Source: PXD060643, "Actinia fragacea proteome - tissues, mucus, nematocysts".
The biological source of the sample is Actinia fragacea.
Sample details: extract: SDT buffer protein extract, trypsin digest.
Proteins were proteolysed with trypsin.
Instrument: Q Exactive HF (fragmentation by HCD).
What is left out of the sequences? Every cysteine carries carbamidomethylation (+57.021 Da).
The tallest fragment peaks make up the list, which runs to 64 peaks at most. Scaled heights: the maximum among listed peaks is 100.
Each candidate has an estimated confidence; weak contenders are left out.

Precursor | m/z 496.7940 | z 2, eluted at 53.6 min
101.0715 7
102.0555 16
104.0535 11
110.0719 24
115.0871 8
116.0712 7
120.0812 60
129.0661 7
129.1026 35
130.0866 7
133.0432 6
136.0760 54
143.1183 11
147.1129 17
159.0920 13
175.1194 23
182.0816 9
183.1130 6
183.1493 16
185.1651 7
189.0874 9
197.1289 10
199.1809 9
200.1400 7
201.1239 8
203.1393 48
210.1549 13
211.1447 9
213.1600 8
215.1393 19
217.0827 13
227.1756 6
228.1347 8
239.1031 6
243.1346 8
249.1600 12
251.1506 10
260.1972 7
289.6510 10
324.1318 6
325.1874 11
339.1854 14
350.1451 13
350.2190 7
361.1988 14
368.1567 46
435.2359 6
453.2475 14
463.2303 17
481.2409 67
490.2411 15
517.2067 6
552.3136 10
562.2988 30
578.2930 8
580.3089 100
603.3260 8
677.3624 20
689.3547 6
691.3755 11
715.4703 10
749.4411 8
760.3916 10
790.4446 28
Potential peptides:
  ETHLVPILA (secure, 98%)
PTMs: none; Mass error: +3.2 ppm; Share of listed intensity explained: 50%; Cleavage: one end was not made by the enzyme
Peak labels:
  102.0555 a1
  110.0719 Imm-H
  183.1493 int(PI-CO)
  185.1651 int(LV-CO)
  197.1289 int(VP)
  199.1809 int(IL-CO)
  203.1393 y2
  211.1447 int(PI)
  213.1600 int(LV)
  227.1756 int(IL)
  251.1506 int(HL)
  339.1854 b6^2
  350.1451 b3-H2O
  350.2190 int(HLV)
  368.1567 b3
  453.2475 a4
  463.2303 b4-H2O
  481.2409 b4
  552.3136 a5
  562.2988 b5-H2O
  580.3089 b5
  677.3624 b6
  790.4446 b7